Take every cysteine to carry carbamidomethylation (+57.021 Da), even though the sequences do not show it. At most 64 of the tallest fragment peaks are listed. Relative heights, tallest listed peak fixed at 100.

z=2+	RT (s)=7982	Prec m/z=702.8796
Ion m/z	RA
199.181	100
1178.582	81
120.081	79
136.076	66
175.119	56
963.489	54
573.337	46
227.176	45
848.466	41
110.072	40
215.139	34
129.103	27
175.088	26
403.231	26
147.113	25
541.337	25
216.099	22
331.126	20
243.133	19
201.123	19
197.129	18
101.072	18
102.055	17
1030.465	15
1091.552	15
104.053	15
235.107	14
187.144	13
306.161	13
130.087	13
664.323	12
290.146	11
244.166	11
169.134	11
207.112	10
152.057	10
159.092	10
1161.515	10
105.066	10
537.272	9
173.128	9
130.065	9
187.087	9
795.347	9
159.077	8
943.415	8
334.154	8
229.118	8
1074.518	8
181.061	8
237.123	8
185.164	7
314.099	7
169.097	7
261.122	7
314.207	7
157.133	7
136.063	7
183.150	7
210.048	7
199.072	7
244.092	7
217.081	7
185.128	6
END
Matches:
1) LLSQDFQGILDR (prob. 99%)
Modifications: none
Formula: C62H101N17O20
Monoisotopic mass: 1403.7409 Da
Mass error: +2.7 ppm
Intensity explained: 53%
Cleavages seen: 8 of 11
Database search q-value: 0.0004
Protein: ATP-dependent RNA helicase cgh-1 (cgh-1, Q95YF3)
Protein's organism: Caenorhabditis elegans
Fragment matches: 175.119 (y1) | 290.146 (y2) | 403.231 (y3) | 573.337 (y5) | 848.466 (y7) | 963.489 (y8) | 1091.552 (y9) | 1178.582 (y10) | 227.176 (b2) | 314.207 (b3) | 1074.518 (y9-NH3) | 537.272 (y9-H2O^2) | 199.181 (a2) | 173.128 (int LS-CO) | 201.123 (int LS) | 216.099 (int SQ) | 229.118 (int LD) | 244.092 (int QD) | 331.126 (int SQD) | 101.072 (Imm-Q) | 120.081 (Imm-F)

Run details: Species listed for the study: Caenorhabditis elegans and Homo sapiens. Proteins were subjected to digestion with trypsin. Instrument used: Q Exactive HF. Fragmentation used: HCD.